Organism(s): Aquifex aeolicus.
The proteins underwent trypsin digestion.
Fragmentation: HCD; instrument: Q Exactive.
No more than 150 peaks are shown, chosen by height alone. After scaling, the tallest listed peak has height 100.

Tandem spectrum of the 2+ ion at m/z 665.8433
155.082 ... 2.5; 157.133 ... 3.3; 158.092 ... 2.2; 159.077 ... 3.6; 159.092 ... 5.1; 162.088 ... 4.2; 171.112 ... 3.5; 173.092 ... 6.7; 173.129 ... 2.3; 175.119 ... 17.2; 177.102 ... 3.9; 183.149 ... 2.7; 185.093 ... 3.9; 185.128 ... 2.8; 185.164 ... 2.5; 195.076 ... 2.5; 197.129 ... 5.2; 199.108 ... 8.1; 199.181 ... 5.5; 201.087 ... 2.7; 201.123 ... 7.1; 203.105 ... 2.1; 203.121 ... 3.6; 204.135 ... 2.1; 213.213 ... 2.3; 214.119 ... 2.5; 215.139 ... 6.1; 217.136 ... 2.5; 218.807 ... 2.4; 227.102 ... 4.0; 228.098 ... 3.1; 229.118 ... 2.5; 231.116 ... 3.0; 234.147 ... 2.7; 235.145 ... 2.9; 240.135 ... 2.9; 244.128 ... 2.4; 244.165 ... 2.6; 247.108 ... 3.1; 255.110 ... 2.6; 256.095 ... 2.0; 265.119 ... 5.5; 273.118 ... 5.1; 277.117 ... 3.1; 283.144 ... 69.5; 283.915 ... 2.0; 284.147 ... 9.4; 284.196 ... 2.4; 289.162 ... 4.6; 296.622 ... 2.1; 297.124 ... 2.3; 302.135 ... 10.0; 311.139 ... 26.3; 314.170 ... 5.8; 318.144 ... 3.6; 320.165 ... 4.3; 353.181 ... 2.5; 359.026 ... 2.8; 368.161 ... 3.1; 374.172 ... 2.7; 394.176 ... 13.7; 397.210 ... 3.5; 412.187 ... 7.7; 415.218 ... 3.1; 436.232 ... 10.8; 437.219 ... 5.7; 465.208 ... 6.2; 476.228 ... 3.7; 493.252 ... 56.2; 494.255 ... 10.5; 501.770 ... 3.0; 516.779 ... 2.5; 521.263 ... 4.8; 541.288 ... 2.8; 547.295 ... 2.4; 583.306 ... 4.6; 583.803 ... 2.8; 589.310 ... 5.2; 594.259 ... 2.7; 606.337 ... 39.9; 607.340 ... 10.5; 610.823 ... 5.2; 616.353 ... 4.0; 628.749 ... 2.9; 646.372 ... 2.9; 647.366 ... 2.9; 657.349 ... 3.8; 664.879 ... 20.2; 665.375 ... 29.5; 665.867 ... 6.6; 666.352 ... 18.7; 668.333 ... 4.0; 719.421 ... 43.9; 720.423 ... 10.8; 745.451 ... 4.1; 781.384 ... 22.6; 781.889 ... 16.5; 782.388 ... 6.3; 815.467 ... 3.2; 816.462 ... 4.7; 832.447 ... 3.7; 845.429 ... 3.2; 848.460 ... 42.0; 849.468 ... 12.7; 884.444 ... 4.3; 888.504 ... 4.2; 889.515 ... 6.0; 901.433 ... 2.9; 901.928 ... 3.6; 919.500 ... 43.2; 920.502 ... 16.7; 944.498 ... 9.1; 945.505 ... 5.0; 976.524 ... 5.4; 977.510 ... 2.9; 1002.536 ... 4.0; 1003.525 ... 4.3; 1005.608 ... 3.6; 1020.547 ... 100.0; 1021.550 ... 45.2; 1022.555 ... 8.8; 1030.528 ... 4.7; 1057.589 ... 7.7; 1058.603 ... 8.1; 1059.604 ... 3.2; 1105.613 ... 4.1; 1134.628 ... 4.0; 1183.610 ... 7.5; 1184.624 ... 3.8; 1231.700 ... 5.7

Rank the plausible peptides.
1) FYTAELLGFNR (very high)

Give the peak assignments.
* 175.119 = y1
* 289.162 = y2
* 436.232 = y3
* 493.252 = y4
* 606.337 = y5
* 719.421 = y6
* 848.460 = y7
* 919.500 = y8
* 1020.547 = y9
* 1183.610 = y10
* 311.139 = b2
* 412.187 = b3
* 158.092 = y1-NH3
* 476.228 = y4-NH3
* 589.310 = y5-NH3
* 1002.536 = y9-H2O
* 1003.525 = y9-NH3
* 501.770 = y9-H2O²⁺
* 583.306 = y10-H2O²⁺
* 394.176 = b3-H2O
* 465.208 = b4-H2O
* 594.259 = b5-H2O
* 283.144 = a2
* 155.082 = internal-TA-H2O
* 171.112 = internal-LG
* 173.092 = internal-TA
* 201.087 = internal-AE
* 247.108 = internal-YT-H2O
* 265.119 = internal-YT
* 284.196 = internal-LLG
* 302.135 = internal-TAE
* 314.170 = internal-AEL
* 415.218 = internal-TAEL
* 284.147 = a2 isotope
* 494.255 = y4 isotope
* 583.803 = y10-H2O²⁺ isotope
* 607.340 = y5 isotope
* 720.423 = y6 isotope
* 849.468 = y7 isotope
* 920.502 = y8 isotope
* 1021.550 = y9 isotope
* 1022.555 = y9 2nd isotope
* 1184.624 = y10 isotope

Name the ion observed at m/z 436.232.
It is y3 at m/z 436.232: the last 3 residues (FNR), charge 1+.